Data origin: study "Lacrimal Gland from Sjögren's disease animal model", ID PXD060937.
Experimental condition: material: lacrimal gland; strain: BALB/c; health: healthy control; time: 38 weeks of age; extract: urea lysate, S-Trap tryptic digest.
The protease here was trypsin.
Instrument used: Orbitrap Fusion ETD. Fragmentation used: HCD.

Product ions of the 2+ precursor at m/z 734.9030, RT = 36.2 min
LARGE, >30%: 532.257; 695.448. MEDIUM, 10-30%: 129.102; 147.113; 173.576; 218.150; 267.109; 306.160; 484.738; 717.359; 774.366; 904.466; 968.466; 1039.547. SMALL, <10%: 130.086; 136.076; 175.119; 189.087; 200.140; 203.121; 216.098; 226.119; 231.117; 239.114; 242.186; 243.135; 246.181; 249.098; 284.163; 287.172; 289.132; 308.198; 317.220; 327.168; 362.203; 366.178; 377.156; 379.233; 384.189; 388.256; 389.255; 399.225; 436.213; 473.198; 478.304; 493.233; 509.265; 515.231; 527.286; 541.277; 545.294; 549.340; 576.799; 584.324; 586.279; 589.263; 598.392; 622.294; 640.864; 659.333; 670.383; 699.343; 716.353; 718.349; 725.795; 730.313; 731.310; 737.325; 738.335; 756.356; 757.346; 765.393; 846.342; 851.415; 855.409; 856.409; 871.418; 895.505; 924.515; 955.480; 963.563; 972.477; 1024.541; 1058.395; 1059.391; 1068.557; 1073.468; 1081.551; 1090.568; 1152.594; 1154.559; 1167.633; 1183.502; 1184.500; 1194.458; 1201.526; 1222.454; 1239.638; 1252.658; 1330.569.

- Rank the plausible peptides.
  STLKDNDPPIAVAK, 99%

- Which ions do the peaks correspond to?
  m/z 129.102: y(1)-18
m/z 130.086: y(1)-17
m/z 147.113: y(1)
m/z 189.087: b(2)
m/z 200.140: y(2)-18
m/z 218.150: y(2)
m/z 284.163: b(3)-18
m/z 308.198: int. PPI
m/z 317.220: y(3)
m/z 379.233: int. PPIA
m/z 388.256: y(4)
m/z 436.213: b(8)^2+
m/z 473.198: int. KDND
m/z 478.304: int. PPIAV
m/z 484.738: b(9)^2+
m/z 527.286: b(5)-18
m/z 541.277: b(10)^2+
m/z 545.294: b(5)
m/z 549.340: int. PPIAVA
m/z 576.799: b(11)^2+
m/z 584.324: y(11)^2+
m/z 598.392: y(6)
m/z 640.864: y(12)^2+
m/z 659.333: b(6)
m/z 695.448: y(7)
m/z 756.356: b(7)-18
m/z 757.346: b(7)-17
m/z 774.366: b(7)
m/z 871.418: b(8)
m/z 924.515: y(9)
m/z 968.466: b(9)
m/z 1039.547: y(10)
m/z 1081.551: b(10)
m/z 1152.594: b(11)
m/z 1167.633: y(11)

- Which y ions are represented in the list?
  y1, y2, y3, y4, y6, y7, y9, y10, y11 and y12.